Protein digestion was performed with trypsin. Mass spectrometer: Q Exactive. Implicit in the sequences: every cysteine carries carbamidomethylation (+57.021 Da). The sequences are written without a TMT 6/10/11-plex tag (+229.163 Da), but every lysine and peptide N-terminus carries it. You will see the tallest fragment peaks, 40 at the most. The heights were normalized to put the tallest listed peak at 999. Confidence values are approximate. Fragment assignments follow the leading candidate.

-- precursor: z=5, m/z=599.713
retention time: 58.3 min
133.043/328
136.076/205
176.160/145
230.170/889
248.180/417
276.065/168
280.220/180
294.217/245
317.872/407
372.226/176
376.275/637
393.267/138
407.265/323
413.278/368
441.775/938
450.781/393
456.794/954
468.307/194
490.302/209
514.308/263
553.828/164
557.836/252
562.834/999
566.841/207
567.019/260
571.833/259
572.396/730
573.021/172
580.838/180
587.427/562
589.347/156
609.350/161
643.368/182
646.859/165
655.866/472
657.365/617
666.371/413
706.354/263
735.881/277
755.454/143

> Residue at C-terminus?
Lysine, symbol K.

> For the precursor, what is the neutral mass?
2993.529 Da. Working: subtract the proton mass 1.00728 from the m/z, then multiply by 5.

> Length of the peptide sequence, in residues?
The peptide is 20 residues long.

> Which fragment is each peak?
376.275 -> y1+ +K, 572.396 -> y3+ +PV, 413.278 -> y5++ +PR, 456.794 -> y6++ +S, 514.308 -> y7++ +D, 562.834 -> y8++ +P, 655.866 -> y10++ +DA, 735.881 -> y11++ +C, 587.427 -> b1+ +K, 294.217 -> b1++, 407.265 -> b3++ +PE, 706.354 -> b8++, 553.828 -> y8-H2O++, 589.347 -> y9-H2O++, 646.859 -> y10-H2O++, 441.775 -> b4-H3PO4++, 490.302 -> b5-H3PO4++, 571.833 -> b6-H3PO4++, 657.365 -> b8-H3PO4++, 276.065 -> int. CD, 133.043 -> immonium C(cam), 136.076 -> immonium Y, 230.170 -> whole tag

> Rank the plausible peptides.
KPES(ph)PYGNLCDAPDSPRPVK
Confidence: 98%

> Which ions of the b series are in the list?
b1, b3 and b8.